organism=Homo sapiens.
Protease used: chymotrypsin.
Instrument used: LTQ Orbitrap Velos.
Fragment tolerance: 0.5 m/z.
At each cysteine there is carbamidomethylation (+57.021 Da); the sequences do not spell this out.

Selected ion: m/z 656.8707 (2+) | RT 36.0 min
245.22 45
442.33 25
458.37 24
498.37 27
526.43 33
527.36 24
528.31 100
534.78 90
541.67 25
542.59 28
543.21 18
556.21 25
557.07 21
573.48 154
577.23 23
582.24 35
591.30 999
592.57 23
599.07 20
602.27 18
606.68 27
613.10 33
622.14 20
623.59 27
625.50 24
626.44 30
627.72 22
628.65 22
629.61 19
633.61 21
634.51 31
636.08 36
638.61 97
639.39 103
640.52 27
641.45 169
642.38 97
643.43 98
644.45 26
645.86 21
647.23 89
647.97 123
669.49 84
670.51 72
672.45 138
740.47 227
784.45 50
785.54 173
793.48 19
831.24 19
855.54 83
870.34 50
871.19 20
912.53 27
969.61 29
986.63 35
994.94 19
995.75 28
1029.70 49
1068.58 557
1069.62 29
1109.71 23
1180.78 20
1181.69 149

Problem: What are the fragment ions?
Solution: 245.22 [y2] | 458.37 [y5] | 573.48 [y6] | 672.45 [y7] | 785.54 [y8] | 1029.70 [y10] | 528.31 [b5] | 641.45 [b6] | 740.47 [b7] | 855.54 [b8] | 912.53 [b9] | 969.61 [b10] | 1068.58 [b11] | 1181.69 [b12] | 647.97 [precursor-H2O++] | 1069.62 [b11 isotope]

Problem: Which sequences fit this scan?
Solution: LAVDEIVDGGVIL
Estimated confidence: firm

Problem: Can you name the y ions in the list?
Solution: y2, y5, y6, y7, y8 and y10.

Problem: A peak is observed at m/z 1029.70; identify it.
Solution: Ion: y10. m/z: 1029.70. Corresponds to the last 10 residues (DEIVDGGVIL), charge 1+.

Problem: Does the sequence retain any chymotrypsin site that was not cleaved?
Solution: missed=1; after L1.